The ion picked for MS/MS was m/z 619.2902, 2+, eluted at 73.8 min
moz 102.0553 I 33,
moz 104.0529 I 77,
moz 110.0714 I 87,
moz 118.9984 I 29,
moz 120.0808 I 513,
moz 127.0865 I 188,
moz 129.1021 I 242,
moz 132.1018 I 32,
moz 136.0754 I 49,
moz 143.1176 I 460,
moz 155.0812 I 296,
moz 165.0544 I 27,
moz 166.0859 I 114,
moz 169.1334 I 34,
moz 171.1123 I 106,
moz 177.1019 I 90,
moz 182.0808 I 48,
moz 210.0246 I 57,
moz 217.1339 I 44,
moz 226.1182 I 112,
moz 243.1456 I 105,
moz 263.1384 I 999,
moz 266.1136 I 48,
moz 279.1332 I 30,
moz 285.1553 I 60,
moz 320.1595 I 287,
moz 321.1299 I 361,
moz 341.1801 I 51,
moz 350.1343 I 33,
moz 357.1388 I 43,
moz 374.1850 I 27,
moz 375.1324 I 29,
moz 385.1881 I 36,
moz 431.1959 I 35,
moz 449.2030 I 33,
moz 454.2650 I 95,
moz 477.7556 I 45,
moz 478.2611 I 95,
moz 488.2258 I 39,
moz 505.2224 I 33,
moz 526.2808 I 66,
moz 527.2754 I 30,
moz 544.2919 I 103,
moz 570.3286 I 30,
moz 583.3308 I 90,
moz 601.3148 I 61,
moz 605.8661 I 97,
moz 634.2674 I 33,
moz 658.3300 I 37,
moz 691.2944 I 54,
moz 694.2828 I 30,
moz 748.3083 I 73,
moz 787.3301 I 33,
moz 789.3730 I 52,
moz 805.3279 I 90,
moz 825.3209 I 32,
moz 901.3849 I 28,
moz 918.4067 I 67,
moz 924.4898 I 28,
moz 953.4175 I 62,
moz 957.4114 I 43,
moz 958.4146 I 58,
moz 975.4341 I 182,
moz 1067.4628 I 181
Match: GINKMGGMEGPF, high, 99%
Mods: none; Mass error: +2.2 ppm; Bonds covered: 10 of 11; Measured neutral mass: 1236.566 Da; Order taken from the database: G1-I2
Annotation:
102.0553	imm. E
104.0529	imm. M
120.0808	imm. F
127.0865	internal-GP-CO
143.1176	a2+
155.0812	internal-GP
166.0859	y1+
171.1123	b2+
243.1456	internal-NK
263.1384	y2+
285.1553	b3+
320.1595	y3+
374.1850	internal-NKM
375.1324	internal-GGME
431.1959	y4-H2O+
449.2030	y4+
488.2258	b10++
526.2808	b5-H2O+
544.2919	b5+
601.3148	b6+
658.3300	b7+
694.2828	y7+
789.3730	b8+
825.3209	y8+
901.3849	b9-NH3+
918.4067	b9+
953.4175	y9+
958.4146	b10-NH3+
975.4341	b10+
1067.4628	y10+

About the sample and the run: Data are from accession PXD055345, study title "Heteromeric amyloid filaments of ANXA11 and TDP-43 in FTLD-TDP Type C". Species: Homo sapiens. Proteins were subjected to digestion with chymotrypsin. Run on Q Exactive Plus, fragmented with HCD.